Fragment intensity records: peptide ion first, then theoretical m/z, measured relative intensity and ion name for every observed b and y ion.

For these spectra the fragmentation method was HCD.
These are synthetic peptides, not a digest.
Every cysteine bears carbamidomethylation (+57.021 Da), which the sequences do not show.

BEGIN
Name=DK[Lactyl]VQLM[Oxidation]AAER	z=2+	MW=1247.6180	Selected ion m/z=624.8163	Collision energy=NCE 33
175.119 (475) (y1)
304.162 (125) (y2)
316.150 (999) (b2)
375.199 (86) (y3)
415.219 (297) (b3)
446.236 (151) (y4)
593.271 (227) (y5)
706.355 (342) (y6)
834.414 (733) (y7)
933.482 (481) (y8)
END

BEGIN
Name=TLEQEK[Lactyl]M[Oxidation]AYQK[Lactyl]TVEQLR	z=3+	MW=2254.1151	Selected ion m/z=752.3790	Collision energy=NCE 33
175.119 (999) (y1)
215.139 (207) (b2)
288.203 (146) (y2)
416.262 (85) (y3)
545.304 (139) (y4)
601.283 (204) (b5)
644.373 (268) (y5)
745.420 (313) (y6)
945.536 (204) (y7)
1073.595 (145) (y8)
END

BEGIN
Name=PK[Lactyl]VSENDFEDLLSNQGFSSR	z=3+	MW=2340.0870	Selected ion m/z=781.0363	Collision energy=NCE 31
175.095 (30) (y3(2+))
175.119 (234) (y1)
262.151 (101) (y2)
298.176 (272) (b2)
307.163 (34) (b5(2+))
341.169 (32) (y6(2+))
349.183 (481) (y3)
397.245 (303) (b3)
421.698 (47) (b7(2+))
484.277 (273) (b4)
495.232 (12) (b8(2+))
498.249 (82) (y9(2+))
553.273 (480) (y5)
559.754 (20) (b9(2+))
613.319 (89) (b5)
617.267 (13) (b10(2+))
681.331 (229) (y6)
727.362 (63) (b6)
773.867 (38) (b13(2+))
795.374 (389) (y7)
842.389 (536) (b7)
882.406 (999) (y8)
989.457 (39) (b8)
995.490 (657) (y9)
1040.479 (58) (b18(2+))
1108.575 (104) (y10)
1118.500 (50) (b9)
1223.601 (128) (y11)
1233.527 (781) (b10)
1346.611 (22) (b11)
1352.644 (80) (y12)
END

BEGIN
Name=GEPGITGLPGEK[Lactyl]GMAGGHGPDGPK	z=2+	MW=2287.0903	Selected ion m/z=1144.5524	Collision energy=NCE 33
147.113 (999) (y1)
187.071 (328) (b2)
244.166 (483) (y2)
284.124 (409) (b3)
341.146 (237) (b4)
454.230 (348) (b5)
513.267 (210) (y5)
821.390 (182) (y9)
822.436 (182) (b9)
1023.468 (238) (y11)
1208.616 (261) (b12)
1265.637 (204) (b13)
END

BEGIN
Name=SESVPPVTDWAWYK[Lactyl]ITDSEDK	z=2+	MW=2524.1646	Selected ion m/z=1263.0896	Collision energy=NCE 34
147.113 (144) (y1)
217.082 (640) (b2)
262.140 (290) (y2)
304.114 (510) (b3)
391.182 (57) (y3)
478.214 (414) (y4)
500.235 (24) (b5)
593.241 (210) (y5)
597.288 (24) (b6)
694.289 (616) (y6)
807.373 (364) (y7)
807.378 (364) (y12(2+))
1007.489 (334) (y8)
1013.476 (49) (y16(2+))
1062.002 (999) (y17(2+))
1098.510 (33) (b10)
1170.552 (333) (y9)
1219.573 (32) (y20(2+))
1356.632 (329) (y10)
1427.669 (204) (y11)
1613.748 (181) (y12)
1728.775 (88) (y13)
1829.823 (116) (y14)
END

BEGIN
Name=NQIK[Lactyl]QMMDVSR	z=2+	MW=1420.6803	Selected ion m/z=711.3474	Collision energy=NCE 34
175.119 (999) (y1)
243.109 (858) (b2)
356.193 (145) (b3)
361.219 (179) (y3)
556.309 (204) (b4)
738.327 (241) (y6)
866.386 (118) (y7)
1066.502 (174) (y8)
1179.586 (102) (y9)
END

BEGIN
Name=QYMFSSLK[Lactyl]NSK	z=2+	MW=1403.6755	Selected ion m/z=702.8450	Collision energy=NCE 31
147.113 (134) (y1)
234.145 (224) (y2)
292.129 (509) (b2)
348.188 (518) (y3)
374.714 (12) (y6(2+))
423.170 (212) (b3)
491.764 (11) (y8(2+))
548.304 (412) (y4)
557.284 (92) (y9(2+))
570.238 (13) (b4)
657.270 (11) (b5)
661.388 (193) (y5)
748.420 (465) (y6)
835.452 (999) (y7)
982.520 (650) (y8)
1057.502 (2) (b8)
1113.561 (508) (y9)
1258.577 (2) (b10)
1276.624 (25) (y10)
END